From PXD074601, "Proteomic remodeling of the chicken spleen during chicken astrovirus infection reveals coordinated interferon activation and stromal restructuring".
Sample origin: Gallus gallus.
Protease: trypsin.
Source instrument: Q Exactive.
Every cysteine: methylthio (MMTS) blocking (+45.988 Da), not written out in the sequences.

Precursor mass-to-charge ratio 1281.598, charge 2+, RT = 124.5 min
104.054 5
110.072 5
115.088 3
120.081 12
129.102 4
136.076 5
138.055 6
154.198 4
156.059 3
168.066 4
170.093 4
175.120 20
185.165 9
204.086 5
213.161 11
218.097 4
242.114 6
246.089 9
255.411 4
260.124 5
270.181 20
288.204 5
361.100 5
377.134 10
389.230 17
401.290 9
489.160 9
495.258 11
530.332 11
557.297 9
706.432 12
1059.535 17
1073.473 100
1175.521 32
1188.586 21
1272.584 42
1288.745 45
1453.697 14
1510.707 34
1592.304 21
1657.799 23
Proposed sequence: VLGFPCNQFGHQENATNEEILR
Posterior probability: 0.99
Modifications: only the fixed ones; Formula: C110H168N32O35S2; Bond coverage: 12 of 21; Measured neutral mass: 2561.181 Da; Order not fixed by the main ion series: V1-L2, P5-Q8, H11-Q12, N14-E18
Assigned peaks: imm. H (110.072) | imm. F (120.081) | y1 (175.120) | a2 (185.165) | b2 (213.161) | b3 (270.181) | y2 (288.204) | internal PCN (361.100) | y3 (401.290) | internal PCNQ (489.160) | y4 (530.332) | y9 (1059.535) | y18(2+) (1073.473) | y20(2+) (1175.521) | y10 (1188.586) | precursor-18(2+) (1272.584) | y12 (1453.697) | y13 (1510.707) | y14 (1657.799)